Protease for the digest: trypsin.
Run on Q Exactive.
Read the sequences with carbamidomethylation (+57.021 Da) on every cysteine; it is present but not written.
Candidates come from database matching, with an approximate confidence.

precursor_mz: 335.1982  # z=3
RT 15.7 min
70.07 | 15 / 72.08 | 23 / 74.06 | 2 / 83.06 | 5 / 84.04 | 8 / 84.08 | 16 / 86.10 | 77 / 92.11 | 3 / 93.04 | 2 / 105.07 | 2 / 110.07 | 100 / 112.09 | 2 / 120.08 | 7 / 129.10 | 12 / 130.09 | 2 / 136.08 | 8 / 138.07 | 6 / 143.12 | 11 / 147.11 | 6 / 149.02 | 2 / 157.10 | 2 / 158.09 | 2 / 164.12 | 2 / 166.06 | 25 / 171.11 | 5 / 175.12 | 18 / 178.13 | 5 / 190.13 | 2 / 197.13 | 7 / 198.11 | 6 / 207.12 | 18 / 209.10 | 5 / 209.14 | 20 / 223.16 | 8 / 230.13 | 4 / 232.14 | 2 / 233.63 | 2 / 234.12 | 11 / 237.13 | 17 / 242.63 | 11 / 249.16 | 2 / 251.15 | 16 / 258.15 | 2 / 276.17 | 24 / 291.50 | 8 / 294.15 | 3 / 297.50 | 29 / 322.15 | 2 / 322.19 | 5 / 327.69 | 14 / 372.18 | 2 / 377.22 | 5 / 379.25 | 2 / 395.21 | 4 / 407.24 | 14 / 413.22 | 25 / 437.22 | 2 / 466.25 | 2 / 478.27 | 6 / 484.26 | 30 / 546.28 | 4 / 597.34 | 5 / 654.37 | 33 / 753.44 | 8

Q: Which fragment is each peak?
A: 175.12 is y1, 276.17 is y2, 413.22 is y3, 207.12 is y3^2+, 484.26 is y4, 242.63 is y4^2+, 597.34 is y5, 654.37 is y6, 327.69 is y6^2+, 753.44 is y7, 377.22 is y7^2+, 297.50 is y8^3+, 251.15 is b2, 407.24 is b4, 158.09 is y1-NH3, 258.15 is y2-H2O, 395.21 is y3-H2O, 198.11 is y3-H2O^2+, 466.25 is y4-H2O, 233.63 is y4-H2O^2+, 234.12 is y4-NH3^2+, 223.16 is a2, 379.25 is a4, 129.10 is int(VG-CO), 143.12 is int(GI-CO), 157.10 is int(VG), 171.11 is int(GI), 209.10 is int(AH), 209.14 is int(HV-CO), 237.13 is int(HV), 294.15 is int(HVG), 322.19 is int(IAH), 72.08 is V immonium, 74.06 is T immonium, 86.10 is L/I immonium, 110.07 is H immonium, 112.09 is R-NH3 immonium

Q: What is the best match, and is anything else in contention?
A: IHVGIAHTR (very strong, 99%)